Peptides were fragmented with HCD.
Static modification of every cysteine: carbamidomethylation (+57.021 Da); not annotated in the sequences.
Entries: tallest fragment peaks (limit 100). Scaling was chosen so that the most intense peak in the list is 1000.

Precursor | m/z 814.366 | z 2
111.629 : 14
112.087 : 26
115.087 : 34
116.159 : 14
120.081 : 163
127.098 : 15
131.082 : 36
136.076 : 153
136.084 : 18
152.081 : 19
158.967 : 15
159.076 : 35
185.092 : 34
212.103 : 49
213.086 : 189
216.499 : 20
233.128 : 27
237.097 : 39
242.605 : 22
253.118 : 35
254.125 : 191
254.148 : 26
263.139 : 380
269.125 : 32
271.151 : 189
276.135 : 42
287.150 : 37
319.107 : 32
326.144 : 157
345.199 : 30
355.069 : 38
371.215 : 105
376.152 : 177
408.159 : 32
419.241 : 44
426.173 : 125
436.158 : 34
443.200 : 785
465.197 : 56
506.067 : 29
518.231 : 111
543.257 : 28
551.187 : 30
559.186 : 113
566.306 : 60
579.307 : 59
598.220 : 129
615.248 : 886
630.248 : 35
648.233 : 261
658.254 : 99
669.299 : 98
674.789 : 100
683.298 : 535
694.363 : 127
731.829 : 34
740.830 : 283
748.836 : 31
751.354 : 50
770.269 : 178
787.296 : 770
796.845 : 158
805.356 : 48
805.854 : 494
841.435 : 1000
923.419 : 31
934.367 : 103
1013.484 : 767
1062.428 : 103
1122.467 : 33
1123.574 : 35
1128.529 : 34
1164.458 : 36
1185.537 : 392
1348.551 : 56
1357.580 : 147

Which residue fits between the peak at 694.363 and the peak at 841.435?
The observed gap, 147.072, agrees with the residue mass of phenylalanine (F), 147.068.

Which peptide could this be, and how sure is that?
NRGDGDGDFQFRPF
Certainty: 0.99

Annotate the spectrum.
112.09 imm. R-NH3, 120.08 imm. F, 254.13 b2-NH3, 263.14 y2, 271.15 b2, 276.14 int. FQ, 419.24 y3, 426.17 b4-NH3, 443.20 b4, 566.31 y4, 579.31 int. FQFR, 598.22 b6-NH3, 615.25 b6, 674.79 b12-NH3²⁺, 683.30 b12²⁺, 694.36 y5, 731.83 b13²⁺, 748.84 y13-NH3²⁺, 770.27 b8-NH3, 787.30 b8, 805.36 parent-H2O²⁺, 805.85 parent-NH3²⁺, 841.44 y6, 934.37 b9, 1013.48 y8, 1062.43 b10, 1185.54 y10, 1357.58 y12

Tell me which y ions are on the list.
y2, y3, y4, y5, y6, y8, y10 and y12.

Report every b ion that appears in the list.
b2, b4, b6, b8, b9, b10, b12 and b13.

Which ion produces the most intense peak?
m/z 841.435 represents y6, namely the last 6 residues (FQFRPF), charge 1+.

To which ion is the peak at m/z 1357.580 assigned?
Assignment for m/z 1357.580: y12, i.e. the last 12 residues (GDGDGDFQFRPF), charge 1+.